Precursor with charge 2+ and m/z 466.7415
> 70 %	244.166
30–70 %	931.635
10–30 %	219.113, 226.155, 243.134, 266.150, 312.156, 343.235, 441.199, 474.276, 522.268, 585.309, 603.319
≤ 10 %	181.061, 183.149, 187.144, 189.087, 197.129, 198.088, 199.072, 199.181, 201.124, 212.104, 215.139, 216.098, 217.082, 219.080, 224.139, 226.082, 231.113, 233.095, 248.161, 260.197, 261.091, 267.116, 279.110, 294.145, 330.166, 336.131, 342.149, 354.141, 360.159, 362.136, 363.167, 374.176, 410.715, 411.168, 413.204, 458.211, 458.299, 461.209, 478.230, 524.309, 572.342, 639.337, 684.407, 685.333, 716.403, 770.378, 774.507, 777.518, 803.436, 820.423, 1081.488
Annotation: 244.166 (y2+ +PK) | 343.235 (y3+ +V) | 474.276 (y4+ +M) | 603.319 (y5+ +E) | 716.403 (y6+ +L) | 803.436 (y7+ +S) | 217.082 (b2+ +ES) | 330.166 (b3+ +L) | 226.155 (y2-H2O+) | 585.309 (y5-H2O+) | 199.072 (b2-H2O+) | 312.156 (b3-H2O+) | 441.199 (b4-H2O+) | 189.087 (a2+) | 197.129 (internal-VP) | 201.124 (internal-SL) | 215.139 (internal-LE-CO) | 231.113 (internal-MV) | 233.095 (internal-EM-CO) | 243.134 (internal-LE) | 261.091 (internal-EM) | 342.149 (internal-EMV-H2O) | 360.159 (internal-EMV) | 374.176 (internal-LEM) | 461.209 (internal-SLEM)
Likeliest peptide: ESLEMVPK - confident
Chemical formula: C40H69N9O14S | Monoisotopic mass: 931.4685 Da | Mass error: -0.0 ppm | Intensity explained: 57% | Protein match: Mediator of RNA polymerase II transcription subunit 14 (RGR1, P19263) | Species: Saccharomyces cerevisiae

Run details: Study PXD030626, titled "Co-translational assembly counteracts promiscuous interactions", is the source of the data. The analysed material came from Saccharomyces cerevisiae. Conditions of this sample: material: affinity pull-down eluate. Protein digestion was performed with trypsin. Mass spectrometer used: Orbitrap Fusion Lumos. These are deconvoluted peaks, so an ion of higher charge, the precursor included, can appear at its 1+ m/z.